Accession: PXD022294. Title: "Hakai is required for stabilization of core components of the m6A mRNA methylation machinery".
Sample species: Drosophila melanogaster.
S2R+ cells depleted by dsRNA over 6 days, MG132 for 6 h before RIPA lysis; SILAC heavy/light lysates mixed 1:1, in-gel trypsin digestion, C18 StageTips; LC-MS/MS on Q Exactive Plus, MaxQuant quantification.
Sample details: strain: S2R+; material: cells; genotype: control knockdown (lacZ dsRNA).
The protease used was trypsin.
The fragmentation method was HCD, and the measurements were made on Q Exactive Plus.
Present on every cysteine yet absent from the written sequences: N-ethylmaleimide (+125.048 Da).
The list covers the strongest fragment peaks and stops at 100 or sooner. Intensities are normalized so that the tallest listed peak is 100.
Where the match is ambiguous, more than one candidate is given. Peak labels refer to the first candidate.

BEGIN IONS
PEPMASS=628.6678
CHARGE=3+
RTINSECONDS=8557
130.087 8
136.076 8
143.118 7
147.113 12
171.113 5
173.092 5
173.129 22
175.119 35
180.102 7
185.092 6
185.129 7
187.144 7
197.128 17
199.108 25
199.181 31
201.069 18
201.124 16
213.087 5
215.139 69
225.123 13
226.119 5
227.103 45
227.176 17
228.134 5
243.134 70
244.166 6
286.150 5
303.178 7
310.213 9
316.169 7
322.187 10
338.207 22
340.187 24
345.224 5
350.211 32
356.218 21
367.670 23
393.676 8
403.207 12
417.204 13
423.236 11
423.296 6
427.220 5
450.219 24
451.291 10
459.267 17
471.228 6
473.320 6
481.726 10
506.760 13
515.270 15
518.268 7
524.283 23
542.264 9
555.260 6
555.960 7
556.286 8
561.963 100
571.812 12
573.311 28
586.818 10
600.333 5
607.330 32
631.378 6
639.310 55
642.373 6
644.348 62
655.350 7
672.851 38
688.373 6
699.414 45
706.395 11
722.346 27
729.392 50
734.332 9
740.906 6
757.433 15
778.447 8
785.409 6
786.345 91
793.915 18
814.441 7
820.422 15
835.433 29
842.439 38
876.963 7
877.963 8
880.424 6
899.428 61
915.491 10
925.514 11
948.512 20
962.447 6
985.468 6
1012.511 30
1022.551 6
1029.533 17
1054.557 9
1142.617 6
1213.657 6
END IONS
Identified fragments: y1 +R (175.119), y3 +AV (345.224), y4 +K (473.320), y6 +PE (699.414), y6++ (350.211), y7 +D (814.441), y8 +T (915.491), y9 +N (1029.533), y9++ (515.270), y10 +L (1142.617), y10++ (571.812), y11 +A (1213.657), y11++ (607.330), y12++ +M (672.851), y13++ +L (729.392), y14++ +E (793.915), y15++ +P (842.439), y15+++ (561.963), b2 +LS (201.124), b4 +PE (427.220), y9-NH3 (1012.511), y9-NH3++ (506.760), y14-NH3++ (785.409), a2 (173.129), int. LMA (316.169), int. PEL (340.187), int. PELM (471.228), int. PELMA (542.264), int. PELMAL (655.350)
Suggested sequence: LSPELMALNTDPEKAVR 99%
PTMs: none | Chemical formula: C81H138N22O27S | Theoretical neutral mass: 1882.9822 Da | Precursor error: -0.4 ppm | Intensity explained: 34% | Cleavages seen: 13 of 16 | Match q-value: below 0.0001 | Protein match: Tripeptidyl-peptidase 2 (TppII, Q9V6K1) | Position in protein: 188-204 | Precursor neutral mass: 1882.982 Da | Stretches of unproven order: L1-S2, P12-E13, A15-V16
Another precursor seems to contribute: ELLLM(ox)DTTFR (2+, m/z 627.82): b2 (243.134), y2 (322.187), b3 (356.218), y3 (423.236), y4 (524.283), y5 (639.310), y6 (786.345), y7 (899.428)